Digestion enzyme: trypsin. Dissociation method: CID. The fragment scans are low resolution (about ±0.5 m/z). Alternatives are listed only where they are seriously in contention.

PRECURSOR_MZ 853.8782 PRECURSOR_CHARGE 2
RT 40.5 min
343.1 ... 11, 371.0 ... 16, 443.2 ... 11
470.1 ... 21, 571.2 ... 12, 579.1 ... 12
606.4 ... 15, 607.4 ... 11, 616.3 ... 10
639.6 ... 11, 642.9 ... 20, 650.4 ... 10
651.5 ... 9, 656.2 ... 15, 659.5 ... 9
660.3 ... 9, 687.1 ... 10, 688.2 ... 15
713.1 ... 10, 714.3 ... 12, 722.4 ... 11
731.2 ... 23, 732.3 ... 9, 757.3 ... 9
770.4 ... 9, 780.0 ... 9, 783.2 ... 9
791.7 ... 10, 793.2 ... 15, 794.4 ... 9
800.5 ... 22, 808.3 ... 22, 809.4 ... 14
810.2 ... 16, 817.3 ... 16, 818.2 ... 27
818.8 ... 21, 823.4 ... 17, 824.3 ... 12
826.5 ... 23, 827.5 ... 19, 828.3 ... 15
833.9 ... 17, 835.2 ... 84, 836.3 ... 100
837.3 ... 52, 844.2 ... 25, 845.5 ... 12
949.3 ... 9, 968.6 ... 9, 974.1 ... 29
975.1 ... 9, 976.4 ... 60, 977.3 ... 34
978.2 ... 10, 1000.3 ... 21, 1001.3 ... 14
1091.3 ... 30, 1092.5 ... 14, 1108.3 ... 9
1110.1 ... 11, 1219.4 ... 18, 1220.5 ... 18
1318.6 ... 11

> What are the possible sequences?
1. EMGAVQDPASAADMASR | confident, 99%

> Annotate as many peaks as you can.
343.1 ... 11 none, 371.0 ... 16 b4-18, 443.2 ... 11 none
470.1 ... 21 b5-18, 571.2 ... 12 none, 579.1 ... 12 y5
606.4 ... 15 none, 607.4 ... 11 none, 616.3 ... 10 b6
639.6 ... 11 none, 642.9 ... 20 none, 650.4 ... 10 none
651.5 ... 9 none, 656.2 ... 15 none, 659.5 ... 9 none
660.3 ... 9 none, 687.1 ... 10 none, 688.2 ... 15 none
713.1 ... 10 none, 714.3 ... 12 b7-17, 722.4 ... 11 none
731.2 ... 23 b7, 732.3 ... 9 b7 M+1, 757.3 ... 9 none
770.4 ... 9 none, 780.0 ... 9 none, 783.2 ... 9 none
791.7 ... 10 none, 793.2 ... 15 none, 794.4 ... 9 none
800.5 ... 22 none, 808.3 ... 22 y8, 809.4 ... 14 y8 M+1
810.2 ... 16 b8-18, 817.3 ... 16 none, 818.2 ... 27 none
818.8 ... 21 none, 823.4 ... 17 none, 824.3 ... 12 none
826.5 ... 23 none, 827.5 ... 19 none, 828.3 ... 15 none
833.9 ... 17 none, 835.2 ... 84 none, 836.3 ... 100 none
837.3 ... 52 none, 844.2 ... 25 none, 845.5 ... 12 none
949.3 ... 9 none, 968.6 ... 9 none, 974.1 ... 29 none
975.1 ... 9 none, 976.4 ... 60 y10, 977.3 ... 34 y10 M+1
978.2 ... 10 none, 1000.3 ... 21 none, 1001.3 ... 14 none
1091.3 ... 30 y11, 1092.5 ... 14 y11 M+1, 1108.3 ... 9 none
1110.1 ... 11 none, 1219.4 ... 18 y12, 1220.5 ... 18 none
1318.6 ... 11 y13